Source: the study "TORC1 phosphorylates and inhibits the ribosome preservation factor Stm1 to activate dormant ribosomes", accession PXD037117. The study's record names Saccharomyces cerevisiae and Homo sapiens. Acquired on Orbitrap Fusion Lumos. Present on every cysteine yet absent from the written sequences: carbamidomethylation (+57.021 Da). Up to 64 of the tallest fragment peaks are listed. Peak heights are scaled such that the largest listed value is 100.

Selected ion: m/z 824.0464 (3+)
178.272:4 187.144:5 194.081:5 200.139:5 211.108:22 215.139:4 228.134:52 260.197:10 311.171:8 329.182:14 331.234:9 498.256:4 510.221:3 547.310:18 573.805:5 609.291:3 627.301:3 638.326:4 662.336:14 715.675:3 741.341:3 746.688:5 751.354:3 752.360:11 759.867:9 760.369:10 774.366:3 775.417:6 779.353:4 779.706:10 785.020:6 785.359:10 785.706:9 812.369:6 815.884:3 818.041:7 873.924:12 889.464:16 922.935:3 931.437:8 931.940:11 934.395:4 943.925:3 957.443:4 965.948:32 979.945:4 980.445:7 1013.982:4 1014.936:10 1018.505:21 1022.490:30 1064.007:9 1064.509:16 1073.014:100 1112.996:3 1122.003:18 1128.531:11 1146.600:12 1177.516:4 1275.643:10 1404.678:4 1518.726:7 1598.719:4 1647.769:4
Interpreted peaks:
mz,ion
187.144,internal TL-CO
200.139,a2
211.108,b2-NH3
215.139,internal TL
228.134,b2
260.197,y2
311.171,b3-H2O
329.182,b3
331.234,y3
547.310,y5
573.805,y10^2
638.326,y11^2
662.336,y6
751.354,y13-NH3^2
759.867,y13^2
760.369,y13^2 iso1
775.417,y7
815.884,y14-NH3^2
818.041,precursor-H2O^3
873.924,y15^2
889.464,y8
931.437,y16^2
931.940,y16^2 iso1
934.395,b8-H2O
965.948,y17-H3PO4^2
1014.936,y17^2
1018.505,y9
1022.490,y18-H3PO4^2
1073.014,y19-H3PO4^2
1112.996,y19-H2O^2
1122.003,y19^2
1146.600,y10
1275.643,y11
1404.678,y12
1518.726,y13
1647.769,y14
Proposed sequence: VQTLS(+79.97)DVENEEKENIDSEALK
Estimated confidence: 99%
PTMs: phosphorylation on S5 | Formula: C99H165N26O45P | Calculated mass: 2469.1160 Da | Error: +0.6 ppm | Explained intensity: 76% | Measured neutral mass: 2469.117 Da